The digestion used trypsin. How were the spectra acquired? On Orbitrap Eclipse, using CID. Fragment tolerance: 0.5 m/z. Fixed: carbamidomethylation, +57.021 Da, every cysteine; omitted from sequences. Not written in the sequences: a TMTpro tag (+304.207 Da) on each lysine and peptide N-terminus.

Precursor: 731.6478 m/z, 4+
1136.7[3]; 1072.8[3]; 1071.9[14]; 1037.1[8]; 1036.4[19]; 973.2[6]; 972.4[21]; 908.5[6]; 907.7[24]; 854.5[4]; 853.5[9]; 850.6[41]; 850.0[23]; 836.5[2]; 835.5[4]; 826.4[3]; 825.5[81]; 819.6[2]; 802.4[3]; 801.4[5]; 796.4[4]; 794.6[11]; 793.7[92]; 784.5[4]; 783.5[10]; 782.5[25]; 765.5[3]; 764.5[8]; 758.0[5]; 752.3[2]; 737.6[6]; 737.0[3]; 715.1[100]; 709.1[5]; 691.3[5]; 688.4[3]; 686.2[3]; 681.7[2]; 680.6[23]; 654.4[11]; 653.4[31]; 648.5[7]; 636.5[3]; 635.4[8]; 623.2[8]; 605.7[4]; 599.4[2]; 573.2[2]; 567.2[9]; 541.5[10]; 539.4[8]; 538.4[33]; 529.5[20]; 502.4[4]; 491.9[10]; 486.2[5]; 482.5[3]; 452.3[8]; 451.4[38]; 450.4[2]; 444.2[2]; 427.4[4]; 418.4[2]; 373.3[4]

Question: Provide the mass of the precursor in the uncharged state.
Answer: 2922.562 Da = 4 × (m/z − 1.00728).

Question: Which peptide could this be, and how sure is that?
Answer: QDTKYDLILDEQAEDSK 99%

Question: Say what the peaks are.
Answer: 451.4 -> y1, 452.3 -> y1 isotope, 538.4 -> y2, 539.4 -> y2 isotope, 541.5 -> b4²⁺, 623.2 -> b5²⁺, 635.4 -> y3-H2O, 653.4 -> y3, 654.4 -> y3 isotope, 680.6 -> b6²⁺, 737.0 -> b7²⁺, 764.5 -> y4-H2O, 782.5 -> y4, 783.5 -> y4 isotope, 793.7 -> b8²⁺, 835.5 -> y5-H2O, 850.0 -> b9²⁺, 853.5 -> y5, 854.5 -> y5 isotope, 907.7 -> b10²⁺, 972.4 -> b11²⁺, 1036.4 -> b12²⁺, 1071.9 -> b13²⁺